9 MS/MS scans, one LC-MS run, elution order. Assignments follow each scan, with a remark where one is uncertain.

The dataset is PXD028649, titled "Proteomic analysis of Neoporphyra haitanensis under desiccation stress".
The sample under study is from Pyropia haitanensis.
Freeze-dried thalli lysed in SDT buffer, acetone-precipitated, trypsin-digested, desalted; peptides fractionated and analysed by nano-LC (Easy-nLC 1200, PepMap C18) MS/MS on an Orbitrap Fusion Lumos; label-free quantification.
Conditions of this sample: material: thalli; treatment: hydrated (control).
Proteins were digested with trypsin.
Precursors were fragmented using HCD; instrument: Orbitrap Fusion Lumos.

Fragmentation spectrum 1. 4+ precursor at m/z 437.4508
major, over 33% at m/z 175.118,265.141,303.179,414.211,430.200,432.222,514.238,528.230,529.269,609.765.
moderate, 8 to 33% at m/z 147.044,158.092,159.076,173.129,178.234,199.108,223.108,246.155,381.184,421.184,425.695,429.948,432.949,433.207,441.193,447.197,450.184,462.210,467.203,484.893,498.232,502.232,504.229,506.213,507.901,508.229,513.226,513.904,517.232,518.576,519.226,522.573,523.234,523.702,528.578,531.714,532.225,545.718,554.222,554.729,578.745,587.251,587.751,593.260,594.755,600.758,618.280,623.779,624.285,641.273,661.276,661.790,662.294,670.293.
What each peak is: y3+ at 303.18, y5+ at 529.27, y4+ at 432.22, y5++ at 265.14, b10++ at 609.77, y1+ at 175.12, y4-H2O+ at 414.21, y14+++ at 528.58, b10-H2O++ at 600.76, b9++ at 545.72, p-H2O++++ at 432.95, a2+ at 223.11, y2+ at 246.16, y1-NH3+ at 158.09, b8++ at 462.21, y11++ at 623.78
Possible sequences:
1) YSLHSYATEKPEGAR, carrying a calcium ion in place of two protons (+37.947 Da) at an undetermined site, 0.90
Precursor neutral mass: 1745.774 Da

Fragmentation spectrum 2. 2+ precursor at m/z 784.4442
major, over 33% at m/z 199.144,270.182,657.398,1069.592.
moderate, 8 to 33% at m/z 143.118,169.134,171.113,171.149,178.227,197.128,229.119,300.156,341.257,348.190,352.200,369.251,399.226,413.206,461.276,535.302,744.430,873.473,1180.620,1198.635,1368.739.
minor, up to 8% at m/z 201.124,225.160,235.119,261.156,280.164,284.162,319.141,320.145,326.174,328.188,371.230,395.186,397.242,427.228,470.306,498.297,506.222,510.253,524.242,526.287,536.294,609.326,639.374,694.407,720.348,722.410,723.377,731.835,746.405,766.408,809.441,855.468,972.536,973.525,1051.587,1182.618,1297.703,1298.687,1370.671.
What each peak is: y11+ at 1069.59, b3+ at 270.18, b2+ at 199.14, y7+ at 657.40, a2+ at 171.15, y8+ at 744.43, y12+ at 1198.64, y9+ at 873.47, VAVE internal at 399.23, VA-CO internal at 143.12, VA internal at 171.11, y5+ at 461.28, b4+ at 369.25, AVE internal at 300.16, y4+ at 348.19, y12-H2O+ at 1180.62, PVES internal at 413.21, a4+ at 341.26, y11++ at 535.30, VE internal at 229.12, PV-CO internal at 169.13, y14+ at 1368.74, PV internal at 197.13, VEP internal at 326.17, PVESPV internal at 609.33, y10+ at 972.54, y13+ at 1297.70, y11-H2O+ at 1051.59, y3+ at 261.16, LS internal at 201.12, y11-H2O++ at 526.29, b7+ at 694.41, y9-H2O+ at 855.47, b5+ at 498.30, SPV internal at 284.16
Possible sequences:
1) VVAVEPVESPVLSGGK selected as M+1, 0.90
Formula: C70H119N17O23 | Explained intensity: 83% | Precursor neutral mass: 1566.874 Da (M+1 peak) | Order taken from the database: P10-V11, G14-K16

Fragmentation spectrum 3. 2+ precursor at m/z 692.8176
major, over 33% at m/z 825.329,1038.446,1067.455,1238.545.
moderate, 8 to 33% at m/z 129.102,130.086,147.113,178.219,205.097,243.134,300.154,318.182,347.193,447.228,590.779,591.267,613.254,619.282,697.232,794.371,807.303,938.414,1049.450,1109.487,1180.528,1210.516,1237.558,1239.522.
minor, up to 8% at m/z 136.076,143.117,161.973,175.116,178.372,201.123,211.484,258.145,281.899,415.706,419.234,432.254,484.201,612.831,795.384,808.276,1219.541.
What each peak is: y7+ at 825.33, y9+ at 1067.46, b9+ at 1038.45, y8+ at 938.41, b4+ at 447.23, y11+ at 1237.56, y1+ at 147.11, b10+ at 1109.49, b2+ at 205.10, b3+ at 318.18, y5+ at 613.25, y9-H2O+ at 1049.45, y7-H2O+ at 807.30, IE internal at 243.13, y1-NH3+ at 130.09, y1-H2O+ at 129.10, y3+ at 347.19, GIE internal at 300.15, y10+ at 1180.53, y11++ at 619.28, y10++ at 590.78, y11-H2O+ at 1219.54, y2-H2O+ at 258.15, y4+ at 484.20
Possible sequences:
1) FGIEIPDEDAEK, carrying a sodium ion in place of a proton (+21.982 Da) at an undetermined site, 0.90
Precursor neutral mass: 1383.621 Da

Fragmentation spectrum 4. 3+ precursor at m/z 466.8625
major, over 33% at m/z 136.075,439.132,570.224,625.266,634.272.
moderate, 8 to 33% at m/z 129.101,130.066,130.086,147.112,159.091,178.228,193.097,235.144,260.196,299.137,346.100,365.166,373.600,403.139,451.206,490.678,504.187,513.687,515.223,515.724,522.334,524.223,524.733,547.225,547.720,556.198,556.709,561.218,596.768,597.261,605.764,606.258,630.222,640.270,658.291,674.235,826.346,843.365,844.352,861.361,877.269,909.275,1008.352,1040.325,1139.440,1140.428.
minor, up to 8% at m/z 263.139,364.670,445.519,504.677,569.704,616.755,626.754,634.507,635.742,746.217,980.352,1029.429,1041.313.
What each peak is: y10++ at 634.27, y10-H2O++ at 625.27, imm Y at 136.08, imm W at 159.09, y1-H2O+ at 129.10, y1-NH3+ at 130.09, y1+ at 147.11, y2+ at 260.20, y8++ at 524.22, y9++ at 605.76, b8+ at 1040.33, y8-H2O++ at 515.22, y7-H2O+ at 843.37, y7+ at 861.36, y4+ at 522.33, y7-NH3+ at 844.35, y8-H2O+ at 1029.43
Possible sequences:
1) MGYWDADYVIK with a calcium ion in place of two protons (+37.947 Da) (unlocalised), 0.90
Precursor neutral mass: 1397.566 Da

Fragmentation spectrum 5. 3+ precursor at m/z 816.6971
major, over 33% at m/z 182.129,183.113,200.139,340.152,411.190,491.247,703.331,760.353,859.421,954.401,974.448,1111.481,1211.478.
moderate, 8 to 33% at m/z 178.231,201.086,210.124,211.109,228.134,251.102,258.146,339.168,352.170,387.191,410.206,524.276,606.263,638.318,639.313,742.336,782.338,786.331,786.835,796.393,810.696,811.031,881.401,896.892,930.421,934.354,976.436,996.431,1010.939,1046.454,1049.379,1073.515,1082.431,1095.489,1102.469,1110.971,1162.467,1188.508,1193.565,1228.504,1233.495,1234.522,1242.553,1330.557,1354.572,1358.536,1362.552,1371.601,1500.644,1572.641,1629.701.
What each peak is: y7+ at 760.35, a2+ at 200.14, y9+ at 974.45, y8+ at 859.42, y4+ at 491.25, b10-NH3+ at 1211.48, y19++ 13C at 1111.48, b3-NH3+ at 340.15, y16++ at 954.40, b4-NH3+ at 411.19, y6+ at 703.33, p-NH3+++ at 811.03, b13-NH3+ at 1572.64, b2-NH3+ at 211.11, y13+ at 1500.64, y17++ at 1010.94, y19++ at 1110.97, b11-NH3+ at 1358.54, b2-H2O+ at 210.12, b4-H2O+ at 410.21, b6-H2O+ at 638.32, b2+ at 228.13, y19-NH3++ at 1102.47, y12+ at 1371.60, EA internal at 201.09, y15++ at 896.89, b3-H2O+ at 339.17, b10+ at 1228.50, y5+ at 606.26, y10+ at 1073.52, p-H2O+++ at 810.70, y18++ at 1046.45, b8-H2O+ at 930.42, y14+ at 1629.70, y2-H2O+ at 258.15, y6++ at 352.17, b5-NH3+ at 524.28, y3-NH3+ at 387.19, y7-H2O+ at 742.34, y12-NH3+ at 1354.57
Possible sequences:
1) QVEAIDYEEEFVDVGPDSQEK + a sodium ion in place of a proton (+21.982 Da) (site open), 0.90
Precursor neutral mass: 2447.069 Da

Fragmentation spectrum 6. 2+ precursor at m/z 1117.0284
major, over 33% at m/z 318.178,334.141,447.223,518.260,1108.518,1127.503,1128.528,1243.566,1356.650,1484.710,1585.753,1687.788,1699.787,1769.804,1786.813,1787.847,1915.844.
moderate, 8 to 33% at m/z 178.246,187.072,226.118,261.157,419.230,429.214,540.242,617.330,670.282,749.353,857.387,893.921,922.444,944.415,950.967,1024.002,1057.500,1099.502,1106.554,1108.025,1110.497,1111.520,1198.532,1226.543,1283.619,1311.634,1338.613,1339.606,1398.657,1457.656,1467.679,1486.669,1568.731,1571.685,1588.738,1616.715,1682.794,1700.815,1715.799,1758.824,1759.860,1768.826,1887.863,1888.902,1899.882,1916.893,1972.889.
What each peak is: b17+ at 1786.81, b3+ at 334.14, b10+ at 1127.50, y3+ at 318.18, y13+ at 1356.65, y12+ at 1243.57, p-NH3++ at 1108.52, y5+ at 518.26, b4+ at 447.22, y15+ at 1585.75, y16+ at 1699.79, y14+ at 1484.71, b17-NH3+ at 1769.80, y2+ at 261.16, b14-H2O+ at 1467.68, b16+ at 1715.80, b2+ at 187.07, b15+ at 1616.72, a15+ at 1588.74, y11+ at 1106.55, y17++ at 893.92, p-H2O++ at 1108.03, y13-NH3+ at 1339.61, y19++ at 1024.00, y12-NH3+ at 1226.54, b17-H2O+ at 1768.83, y6+ at 617.33, y16-NH3+ at 1682.79, b12+ at 1311.63, a10+ at 1099.50, b19+ at 1972.89, b4-H2O+ at 429.21, b11+ at 1198.53, b13+ at 1398.66, y15-NH3+ at 1568.73, b7+ at 749.35, a4+ at 419.23, y9+ at 922.44
Possible sequences:
1) GEFLSNTQLDALSSMVAEGNK + a sodium ion in place of a proton (+21.982 Da) (site open), 0.90
Precursor neutral mass: 2232.042 Da

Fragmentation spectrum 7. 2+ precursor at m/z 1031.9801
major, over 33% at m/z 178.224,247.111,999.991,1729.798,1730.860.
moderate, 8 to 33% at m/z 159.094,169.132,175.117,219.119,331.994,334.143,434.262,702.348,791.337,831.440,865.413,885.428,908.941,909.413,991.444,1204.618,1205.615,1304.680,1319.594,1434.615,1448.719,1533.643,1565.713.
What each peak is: y15+ at 1729.80, b2+ at 247.11, y12+ at 1434.62, b3+ at 334.14, y16++ at 908.94, y15++ at 865.41, y11+ at 1319.59, a2+ at 219.12, y4+ at 434.26
Possible sequences:
1) M[Oxidation]VSPVVDEIAEEYESSIK plus a sodium ion in place of a proton (+21.982 Da), site not determined, 0.40
Precursor neutral mass: 2061.946 Da

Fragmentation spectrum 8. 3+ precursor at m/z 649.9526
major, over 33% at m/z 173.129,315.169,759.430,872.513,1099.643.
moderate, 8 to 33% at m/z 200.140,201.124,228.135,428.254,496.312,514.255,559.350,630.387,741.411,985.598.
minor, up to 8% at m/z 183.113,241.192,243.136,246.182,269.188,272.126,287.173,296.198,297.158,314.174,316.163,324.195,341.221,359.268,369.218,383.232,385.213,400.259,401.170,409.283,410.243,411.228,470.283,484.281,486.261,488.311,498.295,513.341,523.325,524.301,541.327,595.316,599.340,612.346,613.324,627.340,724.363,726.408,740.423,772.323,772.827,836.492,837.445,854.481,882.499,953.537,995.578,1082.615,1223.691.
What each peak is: y13++ 13C at 772.83, y13++ at 772.32
Possible sequences:
1) GFSLSGAEDELDGFYYR plus a sodium ion in place of a proton (+21.982 Da), site not determined, 0.40
Precursor neutral mass: 1946.836 Da

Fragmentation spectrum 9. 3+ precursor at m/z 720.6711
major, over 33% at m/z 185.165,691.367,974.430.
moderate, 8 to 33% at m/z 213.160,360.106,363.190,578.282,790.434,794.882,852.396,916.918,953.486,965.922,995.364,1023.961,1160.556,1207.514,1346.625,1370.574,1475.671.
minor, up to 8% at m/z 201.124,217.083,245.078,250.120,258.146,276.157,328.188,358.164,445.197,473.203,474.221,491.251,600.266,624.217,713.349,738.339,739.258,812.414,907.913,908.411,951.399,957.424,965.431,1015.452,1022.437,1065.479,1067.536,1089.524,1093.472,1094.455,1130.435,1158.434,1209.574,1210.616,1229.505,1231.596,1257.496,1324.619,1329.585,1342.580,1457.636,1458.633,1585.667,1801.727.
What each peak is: y17++ at 974.43, a2+ at 185.17, y6+ at 691.37, y5+ at 578.28, b2+ at 213.16, y7+ at 790.43, b11+ at 1207.51, y18++ at 1023.96, DED internal at 360.11, y17-NH3++ at 965.92, y16++ at 916.92, y15++ at 852.40, y14++ at 794.88, y13+ at 1475.67, y3+ at 363.19, b12+ at 1370.57, y12+ at 1346.63, b8+ at 951.40, DE internal at 245.08, y17-H2O++ at 965.43, y13++ at 738.34, b10+ at 1093.47, a12+ at 1342.58, b9+ at 1022.44, y9+ at 1067.54, b3+ at 328.19, y16-NH3++ at 908.41, y13-NH3+ at 1458.63, y16-H2O++ at 907.91, y18-NH3++ at 1015.45, y4+ at 491.25, SE internal at 217.08, y2+ at 276.16, LS internal at 201.12, a10+ at 1065.48, y4-NH3+ at 474.22, y2-H2O+ at 258.15, EDI internal at 358.16
Possible sequences:
1) LVDEDIEDAANYVLSQSEK with a sodium ion in place of a proton (+21.982 Da); the site is not settled, 0.90
Precursor neutral mass: 2158.991 Da